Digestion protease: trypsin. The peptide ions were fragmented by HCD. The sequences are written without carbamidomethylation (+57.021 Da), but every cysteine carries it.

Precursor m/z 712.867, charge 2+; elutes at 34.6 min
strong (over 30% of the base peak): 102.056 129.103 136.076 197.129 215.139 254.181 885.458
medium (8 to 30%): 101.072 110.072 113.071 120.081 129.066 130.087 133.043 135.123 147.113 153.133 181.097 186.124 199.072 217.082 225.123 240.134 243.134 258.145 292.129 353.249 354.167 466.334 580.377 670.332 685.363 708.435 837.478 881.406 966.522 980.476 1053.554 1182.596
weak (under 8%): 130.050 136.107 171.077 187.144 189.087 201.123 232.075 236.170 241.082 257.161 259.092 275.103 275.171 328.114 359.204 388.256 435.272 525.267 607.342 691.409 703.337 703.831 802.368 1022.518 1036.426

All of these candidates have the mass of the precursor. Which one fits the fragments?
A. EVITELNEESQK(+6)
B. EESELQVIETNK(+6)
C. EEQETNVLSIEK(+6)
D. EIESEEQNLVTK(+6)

D, namely EIESEEQNLVTK(+6).

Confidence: 99%
Marked peaks: imm Q 101.072; a1 102.056; y1-H2O 135.123; y1-NH3 136.107; y1 153.133; a2 215.139; b2-H2O 225.123; y2-H2O 236.170; b2 243.134; y2 254.181; y3 353.249; b3-H2O 354.167; y4 466.334; y5 580.377; y6-NH3 691.409; y6 708.435; y7 837.478; y8 966.522; y9 1053.554; y10 1182.596